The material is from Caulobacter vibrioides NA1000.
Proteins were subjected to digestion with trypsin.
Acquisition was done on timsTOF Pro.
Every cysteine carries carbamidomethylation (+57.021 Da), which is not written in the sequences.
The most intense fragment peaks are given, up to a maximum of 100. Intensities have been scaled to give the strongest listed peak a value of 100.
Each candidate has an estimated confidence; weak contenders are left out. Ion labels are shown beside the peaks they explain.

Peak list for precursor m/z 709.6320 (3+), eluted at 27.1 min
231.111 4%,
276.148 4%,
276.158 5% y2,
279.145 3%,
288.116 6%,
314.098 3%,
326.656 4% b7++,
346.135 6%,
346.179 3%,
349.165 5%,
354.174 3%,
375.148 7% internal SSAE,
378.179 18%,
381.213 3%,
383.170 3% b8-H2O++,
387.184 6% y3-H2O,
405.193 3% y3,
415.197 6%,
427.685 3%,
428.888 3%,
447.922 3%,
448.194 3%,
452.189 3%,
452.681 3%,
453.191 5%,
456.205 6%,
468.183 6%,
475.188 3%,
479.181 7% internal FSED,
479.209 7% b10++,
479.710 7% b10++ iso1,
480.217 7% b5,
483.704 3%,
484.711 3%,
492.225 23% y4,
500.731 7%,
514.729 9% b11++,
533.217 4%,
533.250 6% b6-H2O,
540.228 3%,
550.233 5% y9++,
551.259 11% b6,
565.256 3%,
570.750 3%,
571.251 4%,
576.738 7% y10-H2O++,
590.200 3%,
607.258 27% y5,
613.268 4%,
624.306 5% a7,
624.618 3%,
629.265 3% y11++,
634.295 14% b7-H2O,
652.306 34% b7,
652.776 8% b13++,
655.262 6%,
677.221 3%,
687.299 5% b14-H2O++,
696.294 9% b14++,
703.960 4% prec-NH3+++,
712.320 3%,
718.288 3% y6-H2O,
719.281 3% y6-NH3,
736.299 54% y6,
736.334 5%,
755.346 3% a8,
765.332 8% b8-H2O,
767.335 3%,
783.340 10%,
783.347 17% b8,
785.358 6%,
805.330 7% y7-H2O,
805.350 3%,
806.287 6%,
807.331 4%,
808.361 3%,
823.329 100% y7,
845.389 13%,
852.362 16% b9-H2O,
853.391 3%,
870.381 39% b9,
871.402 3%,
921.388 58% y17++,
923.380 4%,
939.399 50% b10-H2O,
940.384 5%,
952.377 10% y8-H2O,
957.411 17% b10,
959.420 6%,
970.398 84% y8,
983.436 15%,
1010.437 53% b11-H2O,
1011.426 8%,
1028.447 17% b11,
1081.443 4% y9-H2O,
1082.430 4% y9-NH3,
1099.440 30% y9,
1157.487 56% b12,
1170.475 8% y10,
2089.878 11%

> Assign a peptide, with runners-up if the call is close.
DGIHGATMSSAEFSEDSEEK
ID confidence: 99%
Next best: nothing close